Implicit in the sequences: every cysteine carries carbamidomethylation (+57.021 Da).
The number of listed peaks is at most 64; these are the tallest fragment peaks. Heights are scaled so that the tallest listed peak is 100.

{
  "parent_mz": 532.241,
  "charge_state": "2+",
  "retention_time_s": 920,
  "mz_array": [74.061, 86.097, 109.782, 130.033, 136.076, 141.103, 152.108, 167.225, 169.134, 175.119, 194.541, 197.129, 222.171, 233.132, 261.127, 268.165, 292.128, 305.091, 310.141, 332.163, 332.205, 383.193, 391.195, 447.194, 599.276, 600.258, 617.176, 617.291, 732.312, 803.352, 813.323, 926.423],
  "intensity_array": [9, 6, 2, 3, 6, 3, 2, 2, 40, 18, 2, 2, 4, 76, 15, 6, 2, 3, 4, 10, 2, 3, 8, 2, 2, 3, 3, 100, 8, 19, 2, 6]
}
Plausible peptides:
- M(ox)IADPETDR (prob. 0.99)
Calculated monoisotopic mass: 1062.4652 Da | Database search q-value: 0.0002 | Protein's organism: Sordaria macrospora | Order taken from the database: M1-I2, P5-E6, T7-D8
Peak assignments: 175.119 -> y1 | 391.195 -> y3 | 617.291 -> y5 | 732.312 -> y6 | 803.352 -> y7 | 261.127 -> b2 | 332.163 -> b3 | 447.194 -> b4 | 599.276 -> y5-H2O | 600.258 -> y5-NH3 | 197.129 -> b2-CH4SO | 268.165 -> b3-CH4SO | 383.193 -> b4-CH4SO | 233.132 -> a2 | 74.061 -> immonium T | 86.097 -> immonium L/I

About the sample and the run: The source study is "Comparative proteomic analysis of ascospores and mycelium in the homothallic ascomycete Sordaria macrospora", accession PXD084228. In terms of species, the sample is from Sordaria macrospora. Mycelium (liquid SWG, 4 days) or ascospores (solid SWG, 9-12 days) ground in liquid nitrogen, lysed; 12% SDS-PAGE lanes cut into 6 slices, in-gel digestion, C18 STAGE tips; nanoLC C18 on Q Exactive HF, data-dependent top-10 HCD. Recorded for this sample: genotype: wild type; medium: SWG medium. The protease here was trypsin. Fragment spectra were generated by HCD and measured on Q Exactive HF.